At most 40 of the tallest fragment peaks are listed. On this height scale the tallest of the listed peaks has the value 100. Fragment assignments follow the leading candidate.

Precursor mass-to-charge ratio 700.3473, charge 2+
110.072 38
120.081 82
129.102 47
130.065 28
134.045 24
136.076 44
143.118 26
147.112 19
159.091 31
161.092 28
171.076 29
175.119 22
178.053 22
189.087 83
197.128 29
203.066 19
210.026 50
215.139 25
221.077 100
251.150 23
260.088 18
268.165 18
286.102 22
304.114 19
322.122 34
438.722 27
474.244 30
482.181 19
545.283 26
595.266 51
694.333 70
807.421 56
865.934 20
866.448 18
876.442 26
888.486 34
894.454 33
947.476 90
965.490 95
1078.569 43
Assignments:
134.045 → y1 +D
221.077 → y2 +S
322.122 → y3 +T
482.181 → b4
595.266 → b5 +L
694.333 → b6 +V
807.421 → b7 +L
894.454 → b8 +S
965.490 → b9 +A
1078.569 → b10 +L
203.066 → y2-H2O
304.114 → y3-H2O
876.442 → b8-H2O
438.722 → b8-H2O 2+
947.476 → b9-H2O
474.244 → b9-H2O 2+
161.092 → int(TS-CO)
171.076 → int(TS-H2O)
189.087 → int(TS)
197.128 → int(LT-H2O)
215.139 → int(LT)
251.150 → int(HL)
110.072 → H immonium
Hits:
#1 C[+57.0215]SPHLVLSALTSD - confident
Modified residues: carbamidomethylation on C1 | Molecular formula: C59H98N16O21S | Monoisotopic mass: 1398.6813 Da | Precursor mass error: -0.9 ppm | Backbone bonds with an ion: 9 of 12 | Protein: Hemopexin (HPX, P02790) | Residues: 257-269 | Organism: Homo sapiens | Order not fixed by the main ion series: C1-H4

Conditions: Material from Homo sapiens was analysed. Plasma proteomics of biologic-naive axial spondyloarthritis patients before and during treatment with the TNF inhibitor adalimumab, sampled at baseline, day 3-5, week 2 and week 14. Patients were classified as responders or non-responders by ASAS20 at week 14 to find markers of treatment effect and response. Recorded for this sample: material: depleted plasma; treatment: adalimumab; clinical group: axial spondyloarthritis, responder. The protease used was trypsin. The instrument used was Q Exactive HF.